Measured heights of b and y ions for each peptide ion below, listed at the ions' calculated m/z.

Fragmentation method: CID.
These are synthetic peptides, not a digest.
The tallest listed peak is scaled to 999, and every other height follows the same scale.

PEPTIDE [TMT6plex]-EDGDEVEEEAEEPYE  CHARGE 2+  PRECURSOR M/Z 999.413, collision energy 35
311.124 / 50 [y2]
408.177 / 529 [y3]
537.219 / 130 [y4]
646.288 / 10 [b4]
666.262 / 70 [y5]
737.299 / 80 [y6]
775.331 / 30 [b5]
866.341 / 60 [y7]
874.399 / 90 [b6]
1003.442 / 10 [b7]
1124.427 / 40 [y9]
1132.484 / 90 [b8]
1261.527 / 150 [b9]
1332.564 / 110 [b10]
1461.607 / 250 [b11]
1590.649 / 999 [b12]

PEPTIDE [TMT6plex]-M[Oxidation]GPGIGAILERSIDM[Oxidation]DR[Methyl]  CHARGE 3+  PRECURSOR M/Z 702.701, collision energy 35
304.162 / 10 [y2]
377.206 / 20 [b1]
383.674 / 10 [y6^2+]
434.227 / 20 [b2]
451.197 / 390 [y3]
461.724 / 60 [y7^2+]
531.280 / 10 [b3]
566.224 / 40 [y4]
582.788 / 10 [y9^2+]
588.301 / 20 [b4]
639.330 / 50 [y10^2+]
670.882 / 60 [b11^2+]
674.848 / 40 [y11^2+]
679.308 / 20 [y5]
714.398 / 20 [b12^2+]
758.407 / 30 [b6]
759.901 / 20 [y13^2+]
766.340 / 30 [y6]
770.940 / 20 [b13^2+]
788.412 / 30 [y14^2+]
828.453 / 999 [b14^2+]
829.444 / 400 [b7]
836.938 / 40 [y15^2+]
865.449 / 100 [y16^2+]
901.971 / 10 [b15^2+]
942.528 / 60 [b8]
959.484 / 360 [b16^2+]
1055.612 / 10 [b9]
1184.655 / 20 [b10]
1405.710 / 10 [y12]

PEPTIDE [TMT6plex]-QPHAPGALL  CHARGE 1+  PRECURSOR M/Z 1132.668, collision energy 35
358.229 / 170 [b1]
455.282 / 20 [b2]
470.297 / 180 [y5]
541.334 / 80 [y6]
592.340 / 360 [b3]
663.378 / 999 [b4]
678.393 / 20 [y7]
760.430 / 20 [b5]
775.446 / 609 [y8]
817.452 / 40 [b6]
888.489 / 200 [b7]
1001.573 / 450 [b8]

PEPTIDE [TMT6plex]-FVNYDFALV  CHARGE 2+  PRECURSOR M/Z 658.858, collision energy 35
231.170 / 111 [y2]
564.303 / 55 [y5]
868.440 / 55 [b5]
1015.509 / 111 [b6]
1086.546 / 999 [b7]

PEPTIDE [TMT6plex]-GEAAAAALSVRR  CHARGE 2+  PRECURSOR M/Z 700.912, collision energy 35
287.192 / 30 [b1]
351.224 / 10 [y6^2+]
416.234 / 220 [b2]
430.288 / 20 [y3]
457.780 / 10 [y9^2+]
487.271 / 80 [b3]
493.299 / 100 [y10^2+]
517.320 / 30 [y4]
557.820 / 20 [y11^2+]
558.308 / 110 [b4]
613.856 / 420 [b11^2+]
629.346 / 180 [b5]
630.405 / 50 [y5]
771.420 / 100 [b7]
772.479 / 50 [y7]
843.516 / 40 [y8]
884.504 / 100 [b8]
914.553 / 30 [y9]
971.536 / 60 [b9]
985.590 / 140 [y10]
1070.604 / 40 [b10]
1226.705 / 999 [b11]

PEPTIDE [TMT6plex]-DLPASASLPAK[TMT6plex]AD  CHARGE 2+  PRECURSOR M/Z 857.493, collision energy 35
345.197 / 599 [b1]
458.281 / 490 [b2]
555.334 / 60 [b3]
562.340 / 70 [y3]
626.371 / 140 [b4]
628.856 / 10 [y11^2+]
633.377 / 40 [y4]
685.398 / 60 [y12^2+]
713.403 / 170 [b5]
730.430 / 999 [y5]
755.456 / 490 [b11^2+]
784.440 / 170 [b6]
790.974 / 470 [b12^2+]
871.472 / 220 [b7]
930.546 / 270 [y7]
984.556 / 320 [b8]
1001.583 / 160 [y8]
1081.609 / 10 [b9]
1088.615 / 180 [y9]
1152.646 / 40 [b10]
1159.652 / 80 [y10]
1256.705 / 899 [y11]
1369.789 / 160 [y12]

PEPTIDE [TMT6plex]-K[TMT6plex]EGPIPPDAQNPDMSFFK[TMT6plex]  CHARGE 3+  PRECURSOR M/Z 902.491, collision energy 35
358.739 / 30 [b2^2+]
376.276 / 60 [y1]
387.250 / 20 [b3^2+]
435.776 / 30 [b4^2+]
492.318 / 190 [b5^2+]
523.344 / 70 [y2]
540.845 / 40 [b6^2+]
550.786 / 20 [y7^2+]
587.428 / 30 [b1]
589.371 / 10 [b7^2+]
607.807 / 20 [y8^2+]
646.884 / 320 [b8^2+]
670.413 / 80 [y3]
671.837 / 30 [y9^2+]
682.403 / 40 [b9^2+]
707.355 / 20 [y10^2+]
716.471 / 60 [b2]
746.432 / 110 [b10^2+]
757.445 / 120 [y4]
773.492 / 30 [b3]
803.454 / 220 [b11^2+]
813.395 / 40 [y12^2+]
851.980 / 120 [b12^2+]
861.922 / 999 [y13^2+]
870.545 / 500 [b4]
888.485 / 110 [y5]
909.494 / 50 [b13^2+]
966.990 / 10 [y15^2+]
975.014 / 50 [b14^2+]
983.629 / 559 [b5]
995.501 / 10 [y16^2+]
1003.512 / 40 [y6]
1018.530 / 40 [b15^2+]
1080.682 / 20 [b6]
1092.064 / 20 [b16^2+]
1100.565 / 300 [y7]
1165.598 / 30 [b17^2+]
1214.608 / 80 [y8]
1292.761 / 30 [b8]
1342.666 / 10 [y9]
1363.799 / 20 [b9]
1413.703 / 70 [y10]
1491.857 / 20 [b10]
1605.900 / 20 [b11]
1625.783 / 20 [y12]
1722.836 / 40 [y13]

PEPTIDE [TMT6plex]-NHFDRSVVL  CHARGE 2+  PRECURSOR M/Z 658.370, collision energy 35
231.170 / 26 [y2]
344.213 / 141 [b1]
344.703 / 26 [y6^2+]
372.187 / 38 [b4^2+]
450.238 / 230 [b5^2+]
481.272 / 128 [b2]
486.767 / 38 [y8^2+]
493.754 / 205 [b6^2+]
543.288 / 615 [b7^2+]
573.372 / 807 [y5]
592.822 / 999 [b8^2+]
628.340 / 230 [b3]
688.399 / 64 [y6]
743.367 / 807 [b4]
835.467 / 141 [y7]
972.526 / 205 [y8]
1085.569 / 64 [b7]

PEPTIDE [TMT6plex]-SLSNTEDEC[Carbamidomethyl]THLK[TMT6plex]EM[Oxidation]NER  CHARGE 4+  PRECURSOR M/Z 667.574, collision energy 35
283.124 / 10 [y4^2+]
304.162 / 10 [y2]
317.202 / 30 [b1]
418.204 / 10 [y3]
430.286 / 40 [b2]
434.566 / 40 [y8^3+]
468.249 / 10 [y9^3+]
517.318 / 50 [b3]
521.592 / 60 [y10^3+]
526.274 / 70 [y6^2+]
564.606 / 120 [y11^3+]
565.240 / 20 [y4]
582.816 / 130 [y7^2+]
602.949 / 230 [y12^3+]
631.361 / 480 [b4]
645.963 / 500 [y13^3+]
651.345 / 999 [y8^2+]
658.672 / 859 [b13^3+]
694.282 / 20 [y5]
701.869 / 110 [y9^2+]
717.660 / 30 [y15^3+]
732.409 / 50 [b5]
750.698 / 60 [b15^3+]
752.333 / 30 [b11^2+]
781.884 / 60 [y10^2+]
788.712 / 10 [b16^3+]
808.875 / 40 [b12^2+]
831.726 / 70 [b17^3+]
846.406 / 80 [y11^2+]
861.452 / 60 [b6]
903.919 / 190 [y12^2+]
968.441 / 40 [y13^2+]
976.478 / 120 [b7]
1018.964 / 30 [y14^2+]
1105.521 / 30 [b8]
1176.044 / 40 [y17^2+]
1366.599 / 10 [b10]

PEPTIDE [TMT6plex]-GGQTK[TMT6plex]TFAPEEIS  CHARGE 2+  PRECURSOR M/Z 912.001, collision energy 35
472.272 / 20 [b3]
516.316 / 50 [b6^2+]
573.319 / 10 [b4]
574.272 / 80 [y5]
589.850 / 180 [b7^2+]
625.845 / 330 [y9^2+]
645.309 / 20 [y6]
673.895 / 10 [b9^2+]
676.369 / 20 [y10^2+]
738.417 / 240 [b10^2+]
768.909 / 10 [y12^2+]
802.938 / 999 [b11^2+]
859.480 / 919 [b12^2+]
893.425 / 60 [y8]
930.577 / 30 [b5]
1031.625 / 30 [b6]
1178.693 / 80 [b7]
1249.730 / 210 [b8]
1250.683 / 100 [y9]
1351.731 / 10 [y10]
1479.789 / 10 [y11]

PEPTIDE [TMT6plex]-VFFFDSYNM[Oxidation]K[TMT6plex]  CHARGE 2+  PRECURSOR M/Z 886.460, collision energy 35
329.239 / 999 [b1]
376.276 / 333 [y1]
476.307 / 999 [b2]
623.375 / 999 [b3]
637.354 / 666 [y3]
770.444 / 666 [b4]
1002.476 / 333 [y6]
1149.545 / 333 [y7]
1296.613 / 333 [y8]
1443.682 / 666 [y9]

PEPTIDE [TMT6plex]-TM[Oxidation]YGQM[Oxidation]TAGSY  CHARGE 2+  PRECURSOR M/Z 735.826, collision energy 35
269.113 / 50 [y2]
326.135 / 120 [y3]
331.218 / 10 [b1]
397.172 / 40 [y4]
478.253 / 80 [b2]
498.219 / 90 [y5]
641.317 / 60 [b3]
645.255 / 999 [y6]
698.338 / 30 [b4]
773.313 / 20 [y7]
826.397 / 140 [b5]
830.335 / 30 [y8]
973.432 / 180 [b6]
993.398 / 40 [y9]
1074.480 / 160 [b7]
1145.517 / 410 [b8]
1202.538 / 80 [b9]

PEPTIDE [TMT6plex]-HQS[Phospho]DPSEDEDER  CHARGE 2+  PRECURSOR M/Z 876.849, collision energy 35
304.162 / 200 [y2]
367.229 / 30 [b1]
396.654 / 10 [y6^2+]
419.188 / 20 [y3]
488.696 / 150 [y8^2+]
495.288 / 40 [b2]
546.210 / 60 [y9^2+]
548.231 / 130 [y4]
603.237 / 40 [b8^2+]
629.709 / 50 [y10^2+]
662.286 / 40 [b3]
663.258 / 130 [y5]
693.738 / 20 [y11^2+]
725.272 / 50 [b10^2+]
777.313 / 579 [b4]
789.793 / 80 [b11^2+]
792.301 / 20 [y6]
976.385 / 999 [y8]
1090.440 / 70 [b7]
1091.412 / 130 [y9]
1205.467 / 130 [b8]
1258.411 / 30 [y10]
1334.510 / 30 [b9]
1449.537 / 110 [b10]
1578.579 / 20 [b11]